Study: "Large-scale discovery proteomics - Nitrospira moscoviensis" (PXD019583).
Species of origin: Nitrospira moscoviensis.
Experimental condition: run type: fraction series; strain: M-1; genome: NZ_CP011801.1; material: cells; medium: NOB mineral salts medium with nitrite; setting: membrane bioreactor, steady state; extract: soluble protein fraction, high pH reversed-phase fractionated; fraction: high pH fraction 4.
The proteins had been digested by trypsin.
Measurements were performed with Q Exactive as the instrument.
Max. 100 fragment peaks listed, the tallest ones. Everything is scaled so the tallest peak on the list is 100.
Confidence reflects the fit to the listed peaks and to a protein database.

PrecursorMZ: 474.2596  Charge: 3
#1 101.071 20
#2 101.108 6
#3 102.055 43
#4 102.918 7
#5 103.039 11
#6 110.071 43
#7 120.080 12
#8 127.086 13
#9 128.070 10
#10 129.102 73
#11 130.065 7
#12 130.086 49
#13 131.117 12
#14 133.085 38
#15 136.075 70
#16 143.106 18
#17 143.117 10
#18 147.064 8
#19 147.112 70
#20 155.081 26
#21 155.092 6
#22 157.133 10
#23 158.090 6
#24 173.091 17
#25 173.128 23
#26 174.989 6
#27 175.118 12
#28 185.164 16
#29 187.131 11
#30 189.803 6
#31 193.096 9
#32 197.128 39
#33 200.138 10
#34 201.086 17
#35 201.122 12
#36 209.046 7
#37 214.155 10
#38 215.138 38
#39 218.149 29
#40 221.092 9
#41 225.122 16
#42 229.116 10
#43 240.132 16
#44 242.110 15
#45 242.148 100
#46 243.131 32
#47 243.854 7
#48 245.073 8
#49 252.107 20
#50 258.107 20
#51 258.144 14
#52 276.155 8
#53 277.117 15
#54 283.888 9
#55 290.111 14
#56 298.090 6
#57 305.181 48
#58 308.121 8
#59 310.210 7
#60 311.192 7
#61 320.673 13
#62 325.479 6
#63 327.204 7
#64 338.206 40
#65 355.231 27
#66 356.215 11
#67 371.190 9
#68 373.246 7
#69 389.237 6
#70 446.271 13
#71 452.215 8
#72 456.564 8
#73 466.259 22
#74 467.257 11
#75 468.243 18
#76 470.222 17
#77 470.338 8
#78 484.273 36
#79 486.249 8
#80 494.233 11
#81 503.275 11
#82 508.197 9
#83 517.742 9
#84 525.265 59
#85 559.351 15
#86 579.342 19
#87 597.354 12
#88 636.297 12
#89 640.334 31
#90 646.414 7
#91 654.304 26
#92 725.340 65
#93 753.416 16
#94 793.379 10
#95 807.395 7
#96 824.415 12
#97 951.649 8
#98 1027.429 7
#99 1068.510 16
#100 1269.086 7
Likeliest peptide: EILQLVAEGYSAK
Probability correct: 0.99
Theoretical neutral mass: 1419.7609 Da; Precursor error: -2.8 ppm; Protein: Response regulator, LuxR family (NITMOv2_4038, A0A0K2GIJ7); Measured neutral mass: 1419.757 Da
Peak identities: 242.15 -> internal-LQ; 129.10 -> y1-H2O; 147.11 -> y1; 136.08 -> Imm-Y; 725.34 -> y7; 525.27 -> y5; 130.09 -> y1-NH3; 305.18 -> y3; 102.06 -> a1; 338.21 -> b3-H2O; 215.14 -> a2; 484.27 -> b4; 243.13 -> b2; 218.15 -> y2; 355.23 -> internal-ILQ; 654.30 -> y6; 466.26 -> b4-H2O; 101.07 -> Imm-Q; 258.11 -> internal-AEG; 579.34 -> b5-H2O; 468.24 -> y4; 173.09 -> internal-AE-CO; 201.09 -> internal-AE; 225.12 -> b2-H2O; 290.11 -> internal-GYS-H2O; 597.35 -> b5; 636.30 -> y6-H2O; 201.12 -> y2-NH3; 824.42 -> y8; 356.22 -> b3; 200.14 -> y2-H2O; 214.16 -> internal-LQ-CO; 221.09 -> internal-GY; 193.10 -> internal-GY-CO; 308.12 -> internal-GYS; 101.11 -> Imm-K